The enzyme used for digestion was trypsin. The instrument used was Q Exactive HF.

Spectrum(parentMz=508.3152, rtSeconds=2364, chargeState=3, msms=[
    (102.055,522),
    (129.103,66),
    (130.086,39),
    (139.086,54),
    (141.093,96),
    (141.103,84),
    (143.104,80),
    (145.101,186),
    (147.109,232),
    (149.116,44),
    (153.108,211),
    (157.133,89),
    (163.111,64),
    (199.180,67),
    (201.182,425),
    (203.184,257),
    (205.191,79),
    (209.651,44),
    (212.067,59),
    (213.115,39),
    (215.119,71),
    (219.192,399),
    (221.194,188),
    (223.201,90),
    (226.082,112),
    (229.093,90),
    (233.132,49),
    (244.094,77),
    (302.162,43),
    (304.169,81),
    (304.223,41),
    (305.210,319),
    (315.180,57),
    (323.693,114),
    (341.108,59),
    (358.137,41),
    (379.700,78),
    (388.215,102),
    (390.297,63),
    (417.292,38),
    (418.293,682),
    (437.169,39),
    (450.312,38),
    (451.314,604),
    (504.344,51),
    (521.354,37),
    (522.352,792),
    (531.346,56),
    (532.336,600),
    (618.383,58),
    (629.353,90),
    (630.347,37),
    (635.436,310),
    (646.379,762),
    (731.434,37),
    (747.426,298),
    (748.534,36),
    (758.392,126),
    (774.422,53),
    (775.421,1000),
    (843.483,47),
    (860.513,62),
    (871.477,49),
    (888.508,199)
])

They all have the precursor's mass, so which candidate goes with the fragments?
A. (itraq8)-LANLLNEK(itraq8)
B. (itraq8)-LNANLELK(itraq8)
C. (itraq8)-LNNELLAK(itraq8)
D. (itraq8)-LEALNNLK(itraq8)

Candidate C: (itraq8)-LNNELLAK(itraq8). Match counts for b and y ions: 2 for A, 3 for B, 8 for C and 3 for D.

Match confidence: high
Assigned peaks: [(775.421, "b_4+"), (522.352, "y_2+"), (646.379, "b_3+"), (418.293, "b_1+"), (451.314, "y_1+"), (532.336, "b_2+"), (102.055, "Imm-E"), (305.210, "tag ion"), (635.436, "y_3+"), (747.426, "a_4+"), (888.508, "b_5+"), (758.392, "b_4-NH3+"), (226.082, "int. NE-H2O"), (629.353, "b_3-NH3+"), (229.093, "int. NN"), (244.094, "int. NE"), (390.297, "a_1+"), (860.513, "a_5+"), (618.383, "a_3+"), (504.344, "a_2+"), (871.477, "b_5-NH3+")]